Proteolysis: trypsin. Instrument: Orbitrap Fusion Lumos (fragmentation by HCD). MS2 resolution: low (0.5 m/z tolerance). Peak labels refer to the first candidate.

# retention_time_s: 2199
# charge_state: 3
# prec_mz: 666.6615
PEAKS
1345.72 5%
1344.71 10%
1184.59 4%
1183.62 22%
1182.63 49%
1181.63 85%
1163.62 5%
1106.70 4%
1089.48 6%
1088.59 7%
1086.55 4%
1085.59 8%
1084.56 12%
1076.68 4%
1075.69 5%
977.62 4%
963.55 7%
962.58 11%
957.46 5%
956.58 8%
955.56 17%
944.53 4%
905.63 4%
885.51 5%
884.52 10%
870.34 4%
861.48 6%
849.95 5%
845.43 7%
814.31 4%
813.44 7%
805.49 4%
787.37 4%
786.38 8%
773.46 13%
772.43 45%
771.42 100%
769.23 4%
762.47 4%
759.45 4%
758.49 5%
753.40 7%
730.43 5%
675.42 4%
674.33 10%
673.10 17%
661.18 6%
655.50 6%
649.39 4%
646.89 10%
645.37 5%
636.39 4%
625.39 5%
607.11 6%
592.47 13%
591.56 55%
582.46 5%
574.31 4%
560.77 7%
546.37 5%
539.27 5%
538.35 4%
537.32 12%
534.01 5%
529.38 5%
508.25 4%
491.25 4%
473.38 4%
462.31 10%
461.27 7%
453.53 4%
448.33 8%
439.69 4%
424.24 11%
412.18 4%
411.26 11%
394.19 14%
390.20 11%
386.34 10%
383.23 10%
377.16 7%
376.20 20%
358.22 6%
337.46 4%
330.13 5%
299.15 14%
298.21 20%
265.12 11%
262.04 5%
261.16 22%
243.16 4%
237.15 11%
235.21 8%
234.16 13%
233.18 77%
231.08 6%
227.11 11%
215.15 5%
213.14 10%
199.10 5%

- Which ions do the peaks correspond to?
  424.24 [y4] | 537.32 [y5] | 674.33 [y6] | 771.42 [y7] | 386.34 [y7^2+] | 884.52 [y8] | 955.56 [y9] | 1084.56 [y10] | 1181.63 [y11] | 591.56 [y11^2+] | 1344.71 [y12] | 673.10 [y12^2+] | 261.16 [b2] | 390.20 [b3] | 491.25 [b4] | 753.40 [y7-H2O] | 1163.62 [y11-H2O] | 243.16 [b2-H2O] | 636.39 [b5-H2O] | 233.18 [a2] | 538.35 [y5 13C] | 675.42 [y6 13C] | 772.43 [y7 13C] | 885.51 [y8 13C] | 956.58 [y9 13C] | 1085.59 [y10 13C] | 1182.63 [y11 13C] | 1345.72 [y12 13C]

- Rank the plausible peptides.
  1. FIETYYPEAIPHLSSCK (prob. 99%)

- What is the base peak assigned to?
  Assignment for m/z 771.42: y7, i.e. the last 7 residues (PHLSSCK), charge 1+.

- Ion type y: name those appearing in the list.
  y4, y5, y6, y7, y8, y9, y10, y11 and y12.

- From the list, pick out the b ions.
  b2, b3 and b4.

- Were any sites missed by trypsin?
  There are none.